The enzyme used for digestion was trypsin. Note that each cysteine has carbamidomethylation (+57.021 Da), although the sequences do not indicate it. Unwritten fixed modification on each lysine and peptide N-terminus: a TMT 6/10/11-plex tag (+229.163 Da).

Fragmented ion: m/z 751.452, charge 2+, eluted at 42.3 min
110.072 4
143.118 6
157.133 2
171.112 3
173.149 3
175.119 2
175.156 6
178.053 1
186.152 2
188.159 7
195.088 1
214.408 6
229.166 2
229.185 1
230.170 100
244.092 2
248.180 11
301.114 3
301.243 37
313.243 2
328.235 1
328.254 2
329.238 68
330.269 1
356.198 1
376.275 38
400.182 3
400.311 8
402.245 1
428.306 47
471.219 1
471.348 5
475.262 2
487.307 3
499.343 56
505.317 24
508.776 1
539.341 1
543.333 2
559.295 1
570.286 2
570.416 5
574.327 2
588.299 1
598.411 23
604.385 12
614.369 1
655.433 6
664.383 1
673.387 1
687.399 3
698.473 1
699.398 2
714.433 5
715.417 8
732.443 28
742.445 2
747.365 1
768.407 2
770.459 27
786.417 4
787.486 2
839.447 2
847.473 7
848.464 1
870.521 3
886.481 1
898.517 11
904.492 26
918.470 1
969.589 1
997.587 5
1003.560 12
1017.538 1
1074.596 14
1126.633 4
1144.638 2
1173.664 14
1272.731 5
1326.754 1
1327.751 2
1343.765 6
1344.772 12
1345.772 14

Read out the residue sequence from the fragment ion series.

The 2+ precursor at m/z 751.452 corresponds to a neutral mass of 1500.889 Da.

y-ion ladder, read starting at the C-terminus, from H2O plus a proton (19.018):
y1 376.275: +357.257 = K(+229.16)
y2 505.317: +129.042 = E
y3 604.385: +99.068 = V
y4 732.443: +128.058 = Q
y5 847.473: +115.030 = D
y6 904.492: +57.019 = G
y7 1003.560: +99.068 = V
y8 1074.596: +71.036 = A
y9 1173.664: +99.068 = V
From the final y ion to the full peptide (MH+): 328.23 = V with the terminal +229.16

b ions in order from the N-terminus, measured from a proton (1.007):
b1 329.238: +328.231 = V with the terminal +229.16
b2 428.306: +99.068 = V
b3 499.343: +71.037 = A
b4 598.411: +99.068 = V
b5 655.433: +57.022 = G
b6 770.459: +115.026 = D
b7 898.517: +128.058 = Q
b8 997.587: +99.070 = V
b9 1126.633: +129.046 = E
From the final b ion to the full peptide (MH+, water subtracted): 357.25 = K(+229.16)

The peptide VVAVGDQVEK is the match, with a theoretical mass of 1500.892 Da.

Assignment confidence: firm
Assignments: int(VA-CO) = 143.118, int(VA) = 171.112, cleaved tag = 230.170, int(DQ) = 244.092, int(GDQ) = 301.114, a1 = 301.243, b1 = 329.238, y1 = 376.275, int(VGDQ) = 400.182, a2 = 400.311, b2 = 428.306, a3 = 471.348, y2-H2O = 487.307, b3 = 499.343, y2 = 505.317, a4 = 570.416, b4 = 598.411, y3 = 604.385, b5 = 655.433, y4-H2O = 714.433, y4-NH3 = 715.417, y4 = 732.443, precursor-H2O(2+) = 742.445, b6 = 770.459, y5 = 847.473, a7 = 870.521, y6-H2O = 886.481, b7 = 898.517, y6 = 904.492, a8 = 969.589, b8 = 997.587, y7 = 1003.560, y8 = 1074.596, b9 = 1126.633, y9 = 1173.664